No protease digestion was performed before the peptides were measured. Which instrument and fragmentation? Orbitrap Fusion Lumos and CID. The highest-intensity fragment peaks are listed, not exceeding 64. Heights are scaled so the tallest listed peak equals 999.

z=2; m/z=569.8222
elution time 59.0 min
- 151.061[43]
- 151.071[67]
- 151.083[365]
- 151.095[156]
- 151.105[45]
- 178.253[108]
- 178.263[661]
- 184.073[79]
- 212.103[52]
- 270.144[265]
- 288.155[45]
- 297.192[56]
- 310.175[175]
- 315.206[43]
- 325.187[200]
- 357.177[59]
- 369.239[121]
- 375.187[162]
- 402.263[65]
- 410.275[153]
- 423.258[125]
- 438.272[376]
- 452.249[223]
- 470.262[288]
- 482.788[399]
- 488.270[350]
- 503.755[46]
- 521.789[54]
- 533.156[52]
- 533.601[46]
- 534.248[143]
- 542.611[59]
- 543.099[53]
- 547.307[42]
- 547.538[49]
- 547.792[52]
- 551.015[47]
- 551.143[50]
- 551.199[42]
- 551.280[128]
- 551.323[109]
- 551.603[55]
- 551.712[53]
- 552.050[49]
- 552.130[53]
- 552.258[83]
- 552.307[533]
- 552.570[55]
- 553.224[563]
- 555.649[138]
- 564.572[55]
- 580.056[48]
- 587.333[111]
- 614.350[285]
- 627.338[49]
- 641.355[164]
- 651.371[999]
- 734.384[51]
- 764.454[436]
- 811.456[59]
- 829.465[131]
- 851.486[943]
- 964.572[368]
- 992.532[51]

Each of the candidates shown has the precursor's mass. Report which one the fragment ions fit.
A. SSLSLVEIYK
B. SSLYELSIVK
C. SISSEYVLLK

The answer is A, SSLSLVEIYK.

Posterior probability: 99%
Peak annotations: 270.144 b3-H2O, 288.155 b3, 310.175 y2, 357.177 b4-H2O, 375.187 b4, 423.258 y3, 470.262 b5-H2O, 482.788 y8 2+, 488.270 b5, 552.307 y4, 587.333 b6, 651.371 y5, 764.454 y6, 811.456 b8-H2O, 829.465 b8, 851.486 y7, 964.572 y8, 992.532 b9